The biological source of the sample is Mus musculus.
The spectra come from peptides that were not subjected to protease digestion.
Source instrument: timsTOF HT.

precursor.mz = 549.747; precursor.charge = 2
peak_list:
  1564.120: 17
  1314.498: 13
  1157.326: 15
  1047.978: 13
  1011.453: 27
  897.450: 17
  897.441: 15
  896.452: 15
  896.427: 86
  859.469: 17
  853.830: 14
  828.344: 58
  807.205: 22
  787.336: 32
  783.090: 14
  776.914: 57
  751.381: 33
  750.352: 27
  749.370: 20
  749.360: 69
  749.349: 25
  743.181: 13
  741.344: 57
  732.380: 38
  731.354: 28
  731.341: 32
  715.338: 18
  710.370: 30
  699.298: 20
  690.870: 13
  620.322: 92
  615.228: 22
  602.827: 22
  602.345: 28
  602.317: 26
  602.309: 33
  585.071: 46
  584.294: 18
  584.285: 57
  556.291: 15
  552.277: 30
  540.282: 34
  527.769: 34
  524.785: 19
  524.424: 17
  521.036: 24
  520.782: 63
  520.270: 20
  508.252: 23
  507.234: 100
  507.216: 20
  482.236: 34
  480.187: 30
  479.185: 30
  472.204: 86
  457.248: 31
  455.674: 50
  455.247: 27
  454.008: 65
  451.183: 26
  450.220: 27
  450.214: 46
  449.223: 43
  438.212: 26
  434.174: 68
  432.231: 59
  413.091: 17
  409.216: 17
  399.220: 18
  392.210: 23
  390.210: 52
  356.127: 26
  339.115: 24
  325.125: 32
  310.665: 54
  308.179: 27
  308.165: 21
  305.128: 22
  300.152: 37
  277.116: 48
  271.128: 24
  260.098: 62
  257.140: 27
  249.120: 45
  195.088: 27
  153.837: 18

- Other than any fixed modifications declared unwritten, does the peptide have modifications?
  None to report.

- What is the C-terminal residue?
  It is phenylalanine (F).

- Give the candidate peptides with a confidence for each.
  SDFEIGHFF - near certain, 99%

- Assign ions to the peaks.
  450.214 (y3), 507.234 (y4), 620.322 (y5), 310.665 (y5^2), 749.360 (y6), 896.427 (y7), 1011.453 (y8), 479.185 (b4), 731.354 (y6-H2O), 451.183 (a4)

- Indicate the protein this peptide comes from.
  Nucleosome assembly protein 1-like 4 (Nap1l4, Q78ZA7), residues 315 to 323.

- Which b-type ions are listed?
  b4.

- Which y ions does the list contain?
  y3, y4, y5, y6, y7 and y8.